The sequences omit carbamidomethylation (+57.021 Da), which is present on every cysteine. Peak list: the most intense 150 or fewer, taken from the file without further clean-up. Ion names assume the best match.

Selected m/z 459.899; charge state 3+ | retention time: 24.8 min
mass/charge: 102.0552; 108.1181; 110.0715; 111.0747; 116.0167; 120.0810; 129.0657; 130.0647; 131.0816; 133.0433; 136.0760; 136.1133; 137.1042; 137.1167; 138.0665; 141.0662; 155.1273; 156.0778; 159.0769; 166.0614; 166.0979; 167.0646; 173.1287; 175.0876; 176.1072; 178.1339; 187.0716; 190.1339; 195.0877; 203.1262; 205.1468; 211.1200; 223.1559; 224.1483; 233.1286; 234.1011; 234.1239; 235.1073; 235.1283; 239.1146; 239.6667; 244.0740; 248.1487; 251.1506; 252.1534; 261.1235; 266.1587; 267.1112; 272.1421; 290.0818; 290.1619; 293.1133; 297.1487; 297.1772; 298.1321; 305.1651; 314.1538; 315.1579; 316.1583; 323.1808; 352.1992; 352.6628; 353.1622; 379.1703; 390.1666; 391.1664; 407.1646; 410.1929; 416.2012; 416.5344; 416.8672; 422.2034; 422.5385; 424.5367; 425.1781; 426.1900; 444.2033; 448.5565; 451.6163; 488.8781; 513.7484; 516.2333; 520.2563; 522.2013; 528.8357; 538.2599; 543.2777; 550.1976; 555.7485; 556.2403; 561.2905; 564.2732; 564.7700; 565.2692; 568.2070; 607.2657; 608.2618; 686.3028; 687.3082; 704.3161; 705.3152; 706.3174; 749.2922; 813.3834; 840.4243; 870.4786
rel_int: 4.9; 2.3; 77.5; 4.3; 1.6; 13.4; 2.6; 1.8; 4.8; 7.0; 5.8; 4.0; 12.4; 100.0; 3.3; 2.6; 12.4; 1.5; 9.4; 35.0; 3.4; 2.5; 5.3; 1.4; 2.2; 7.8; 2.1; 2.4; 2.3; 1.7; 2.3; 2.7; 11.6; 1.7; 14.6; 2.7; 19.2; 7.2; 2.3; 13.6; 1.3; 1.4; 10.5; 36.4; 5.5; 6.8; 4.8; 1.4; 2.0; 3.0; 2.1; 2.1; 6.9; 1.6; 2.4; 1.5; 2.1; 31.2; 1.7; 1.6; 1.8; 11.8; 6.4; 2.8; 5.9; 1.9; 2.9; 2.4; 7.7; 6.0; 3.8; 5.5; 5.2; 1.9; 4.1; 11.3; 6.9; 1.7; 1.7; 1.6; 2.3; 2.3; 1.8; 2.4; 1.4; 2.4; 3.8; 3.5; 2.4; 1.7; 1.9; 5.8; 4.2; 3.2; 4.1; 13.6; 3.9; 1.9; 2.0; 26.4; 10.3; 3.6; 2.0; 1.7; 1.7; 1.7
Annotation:
Imm-E: 102.0552
Imm-H: 110.0715
Imm-H M+1: 111.0747
Imm-C(cam): 133.0433
Imm-Y: 136.0760
y1-H2O: 137.1167
y1: 155.1273
a2: 223.1559
b2: 251.1506
b2 M+1: 252.1534
y2-H2O: 297.1487
y2-NH3: 298.1321
y2: 315.1579
y2 M+1: 316.1583
internal GEK[+8.0142]: 323.1808
b3: 352.1992
y5^2: 352.6628
y5^2 M+1: 353.1622
internal PYE: 390.1666
internal PYE M+1: 391.1664
y10^3: 422.2034
y10^3 M+1: 422.5385
internal HTGE: 425.1781
y3-H2O: 426.1900
y3: 444.2033
y8^2: 513.7484
b5-H2O: 520.2563
b5: 538.2599
internal PYEC: 550.1976
y9^2: 564.2732
y9^2 M+1: 564.7700
y9^2 M+2: 565.2692
y4: 607.2657
y5-H2O: 686.3028
y5: 704.3161
y5 M+1: 705.3152
y5 M+2: 706.3174
y6: 840.4243
Proposed peptide: IHTGEK[+8.0142]PYECK[+8.0142]
P(correct): 0.50
Alternatives: LHTGEK[+8.0142]PYECK[+8.0142], probability 0.50
These differ only by I and L, which have the same mass.

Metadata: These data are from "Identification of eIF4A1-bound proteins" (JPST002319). Organism: Homo sapiens. The study identifies proteins bound to the translation initiation factor eIF4A1 in HEK293 cells. Lysates from unlabelled naive cells and heavy-labelled cells expressing SBP-tagged eIF4A1 were subjected to streptavidin pulldown and pooled for a single SILAC LC-MS/MS analysis. The sample: strain: HEK293; material: cells; extract: streptavidin pulldown; silac mix: light naive cells vs heavy SBP-tagged eIF4A1-expressing cells. Digestion of the proteins employed trypsin. The data come from Q Exactive.